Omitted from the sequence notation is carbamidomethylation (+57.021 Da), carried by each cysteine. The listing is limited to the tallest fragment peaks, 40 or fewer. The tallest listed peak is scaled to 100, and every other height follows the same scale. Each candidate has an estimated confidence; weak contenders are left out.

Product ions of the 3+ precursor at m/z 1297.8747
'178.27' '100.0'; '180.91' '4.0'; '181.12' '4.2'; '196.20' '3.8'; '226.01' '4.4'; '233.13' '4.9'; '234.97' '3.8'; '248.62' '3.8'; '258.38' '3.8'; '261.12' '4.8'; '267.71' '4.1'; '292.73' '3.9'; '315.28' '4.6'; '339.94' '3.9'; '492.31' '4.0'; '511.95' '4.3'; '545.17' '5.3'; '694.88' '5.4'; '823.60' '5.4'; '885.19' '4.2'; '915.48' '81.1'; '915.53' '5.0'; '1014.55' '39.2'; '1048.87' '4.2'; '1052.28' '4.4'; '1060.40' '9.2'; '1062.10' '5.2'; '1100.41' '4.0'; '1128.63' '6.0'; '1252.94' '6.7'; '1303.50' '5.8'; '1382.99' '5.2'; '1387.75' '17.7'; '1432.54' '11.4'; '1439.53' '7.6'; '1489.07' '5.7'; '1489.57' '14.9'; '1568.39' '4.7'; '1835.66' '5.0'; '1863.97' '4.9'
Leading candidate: DSFSHNEQDGWEGDDDYDYNDPYIVPDDQILSK
Certainty: 0.90
PTMs: none; Formula: C169H231N41O66; Theoretical neutral mass: 3890.5980 Da; Precursor error: +1.1 ppm; Intensity explained: 50%; Cleavages seen: 8 of 32; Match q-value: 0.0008; From protein: Topoisomerase 1-associated factor 1 (TOF1, P53840); Residues: 951-983; Organism: Saccharomyces cerevisiae; Observed mass: 3890.602 Da; Order taken from the database: D1-D9, G10-W11, D14-D21, P22-Y23, P26-K33
Fragment annotation: 915.48 [y8]; 1014.55 [y9]; 1387.75 [y12]; 1060.40 [b9]; 1303.50 [b11]; 1432.54 [b12]; 1489.57 [b13]; 1252.94 [b21^2]; 1382.99 [b23^2]; 1439.53 [b24^2]; 1489.07 [b25^2]; 233.13 [internal-PY-28]; 261.12 [internal-PY]

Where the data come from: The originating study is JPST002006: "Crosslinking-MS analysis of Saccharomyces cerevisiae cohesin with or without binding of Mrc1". Organism of origin: Saccharomyces cerevisiae. Conditions of this sample: material: purified proteins (cohesin, Tof1-Csm3, Chl1); treatment: with Mrc1; extract: size exclusion chromatography crosslink enrichment; fraction: SEC fraction 7. For digestion, trypsin was used. The instrument in this experiment was Orbitrap Fusion Lumos.